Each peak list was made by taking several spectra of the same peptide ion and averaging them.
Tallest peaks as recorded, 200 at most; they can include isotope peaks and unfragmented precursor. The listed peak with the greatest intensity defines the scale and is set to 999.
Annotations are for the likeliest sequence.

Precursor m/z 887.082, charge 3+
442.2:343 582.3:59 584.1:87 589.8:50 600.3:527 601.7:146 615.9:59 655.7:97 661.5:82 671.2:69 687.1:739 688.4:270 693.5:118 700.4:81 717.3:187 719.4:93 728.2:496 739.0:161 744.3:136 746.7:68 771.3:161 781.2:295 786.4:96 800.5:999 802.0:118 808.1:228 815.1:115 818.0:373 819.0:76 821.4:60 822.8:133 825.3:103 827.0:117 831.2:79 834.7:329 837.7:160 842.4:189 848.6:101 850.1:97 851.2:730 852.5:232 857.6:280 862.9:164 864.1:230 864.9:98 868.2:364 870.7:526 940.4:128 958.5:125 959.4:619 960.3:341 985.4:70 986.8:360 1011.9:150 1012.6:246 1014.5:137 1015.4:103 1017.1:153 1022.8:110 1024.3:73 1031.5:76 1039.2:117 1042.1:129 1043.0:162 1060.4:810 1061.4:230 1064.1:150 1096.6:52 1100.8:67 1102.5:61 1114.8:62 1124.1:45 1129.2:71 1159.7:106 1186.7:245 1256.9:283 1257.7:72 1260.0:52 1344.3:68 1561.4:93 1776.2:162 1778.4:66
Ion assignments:
- y5, 600.3
- y6, 687.1
- y7, 786.4
- y8 2+, 442.2
- y9, 1012.6
- y11, 1186.7
- y16 2+, 800.5
- y17 2+, 851.2
- y19 2+, 958.5
- y20 2+, 1022.8
- b8, 744.3
- b9, 831.2
- b10, 959.4
- b11, 1060.4
- b17 2+, 781.2
- b21 2+, 986.8
- b26 2+, 1256.9
- y5-H2O, 582.3
- b16-H2O 2+, 728.2
- b10 iso1, 960.3
- b11 iso1, 1061.4
Leading candidate: DVEAGGSQSQTPGSTASSEPVSPVQEK
Est. probability: 90%
PTMs: none
Elemental formula: C108H175N31O47
Theoretical neutral mass: 2658.2257 Da
Explained intensity: 49%
Order not shown by the fragments: D1-S7, P12-A16, P23-E26

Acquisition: Sample organism: Rattus norvegicus. Fragmentation technique: CID. Fragment masses are of low resolution, good to about 0.5 m/z.